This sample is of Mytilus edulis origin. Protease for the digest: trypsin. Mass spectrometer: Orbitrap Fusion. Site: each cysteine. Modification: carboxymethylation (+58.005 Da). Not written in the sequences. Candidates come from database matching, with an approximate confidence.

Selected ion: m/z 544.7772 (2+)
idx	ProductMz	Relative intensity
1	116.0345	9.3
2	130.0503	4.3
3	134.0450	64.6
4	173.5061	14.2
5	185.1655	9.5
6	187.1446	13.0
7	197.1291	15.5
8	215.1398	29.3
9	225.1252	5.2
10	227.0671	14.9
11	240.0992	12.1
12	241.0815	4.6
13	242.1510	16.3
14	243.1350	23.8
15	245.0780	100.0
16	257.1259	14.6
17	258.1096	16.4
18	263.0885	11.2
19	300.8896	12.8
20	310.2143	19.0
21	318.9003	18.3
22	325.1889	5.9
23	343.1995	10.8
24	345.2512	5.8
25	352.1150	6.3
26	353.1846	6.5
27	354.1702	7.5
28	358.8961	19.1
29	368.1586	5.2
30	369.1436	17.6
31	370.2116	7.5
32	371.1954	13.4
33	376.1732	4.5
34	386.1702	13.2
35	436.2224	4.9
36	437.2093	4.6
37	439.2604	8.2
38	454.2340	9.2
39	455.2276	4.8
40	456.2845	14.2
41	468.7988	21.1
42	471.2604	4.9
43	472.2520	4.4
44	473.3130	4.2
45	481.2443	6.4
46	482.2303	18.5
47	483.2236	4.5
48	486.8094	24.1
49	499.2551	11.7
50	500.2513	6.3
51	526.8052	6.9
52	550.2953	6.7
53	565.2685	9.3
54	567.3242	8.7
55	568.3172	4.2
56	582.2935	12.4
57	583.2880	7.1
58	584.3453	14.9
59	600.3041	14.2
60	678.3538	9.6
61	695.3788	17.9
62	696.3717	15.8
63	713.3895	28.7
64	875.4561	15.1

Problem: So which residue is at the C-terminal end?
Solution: D, aspartate.

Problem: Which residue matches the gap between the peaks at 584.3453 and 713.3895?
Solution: Observed difference: 129.0442. Matching residue: glutamate (E). Residue mass: 129.0426.

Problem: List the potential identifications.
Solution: ITIQQELED - 99%

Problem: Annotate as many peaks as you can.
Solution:
116.0345,y1-H2O
134.0450,y1
187.1446,a2
197.1291,b2-H2O
215.1398,b2
225.1252,internal-EL-H2O
240.0992,internal-QE-H2O
242.1510,internal-IQ
243.1350,internal-EL
245.0780,y2-H2O
257.1259,internal-QQ
258.1096,internal-QE
263.0885,y2
310.2143,b3-H2O
325.1889,internal-TIQ-H2O
343.1995,internal-TIQ
353.1846,internal-QEL-H2O
368.1586,internal-QQE-H2O
370.2116,internal-IQQ
371.1954,internal-QEL
376.1732,y3
386.1702,internal-QQE
439.2604,b4-NH3
456.2845,b4
471.2604,internal-TIQQ
499.2551,internal-IQQE
584.3453,b5
695.3788,b6-H2O
713.3895,b6

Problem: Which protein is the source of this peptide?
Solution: Paramyosin (MEDL_24660, A0A8S3RM96), residues 606 to 614.